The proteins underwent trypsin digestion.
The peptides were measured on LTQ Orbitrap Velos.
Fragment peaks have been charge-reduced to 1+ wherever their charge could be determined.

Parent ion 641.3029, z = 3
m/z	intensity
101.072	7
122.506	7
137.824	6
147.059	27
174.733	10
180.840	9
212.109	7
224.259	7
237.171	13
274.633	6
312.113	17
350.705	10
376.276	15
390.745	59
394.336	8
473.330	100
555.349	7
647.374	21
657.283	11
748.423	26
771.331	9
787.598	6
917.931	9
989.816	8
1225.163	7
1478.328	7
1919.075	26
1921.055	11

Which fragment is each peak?
376.276,y1
473.330,y2
237.171,y2(2+)
647.374,y3
748.423,y4
312.113,b2
657.283,b5
771.331,b6
147.059,a1
101.072,imm. Q

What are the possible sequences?
C(+71.04)HTIMNC(+71.04)TQTC(+71.04)PK(+229.16)
Est. probability: 99%

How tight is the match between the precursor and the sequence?
Against the calculated m/z of 641.3033, the error is -0.6 ppm.

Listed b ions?
b2, b5 and b6.